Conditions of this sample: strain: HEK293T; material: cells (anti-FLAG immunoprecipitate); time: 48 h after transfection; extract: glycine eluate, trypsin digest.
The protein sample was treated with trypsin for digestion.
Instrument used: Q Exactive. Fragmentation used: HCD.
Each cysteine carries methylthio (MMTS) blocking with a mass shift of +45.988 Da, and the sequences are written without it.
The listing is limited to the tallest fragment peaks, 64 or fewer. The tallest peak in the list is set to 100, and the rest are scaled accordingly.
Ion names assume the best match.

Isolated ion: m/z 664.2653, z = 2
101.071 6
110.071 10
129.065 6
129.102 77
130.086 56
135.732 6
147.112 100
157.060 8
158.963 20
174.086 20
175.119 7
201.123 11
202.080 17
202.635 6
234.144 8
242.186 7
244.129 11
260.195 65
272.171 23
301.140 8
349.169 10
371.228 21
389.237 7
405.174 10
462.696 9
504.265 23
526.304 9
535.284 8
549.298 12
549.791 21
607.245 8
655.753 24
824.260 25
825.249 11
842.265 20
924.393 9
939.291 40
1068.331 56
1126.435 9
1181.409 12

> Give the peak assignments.
y1 = 147.112; y2 = 260.195; y3 = 389.237; y4 = 504.265; y7 = 924.393; y7 2+ = 462.696; y9 = 1126.435; y10 2+ = 607.245; b2 = 202.080; b7 = 824.260; b8 = 939.291; b9 = 1068.331; b10 = 1181.409; y1-H2O = 129.102; y1-NH3 = 130.086; y2-H2O = 242.186; y3-H2O = 371.228; y5-H2O 2+ = 301.140; a2 = 174.086; parent-NH3 2+ = 655.753

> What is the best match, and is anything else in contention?
NSSDCRDN(+0.98)EIK
Estimated confidence: very likely
Alternative assignments: NSSDRCDN(+0.98)EIK, long shot
The order of two neighbouring residues is in doubt.

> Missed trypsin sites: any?
Count: 1. Location: after R6.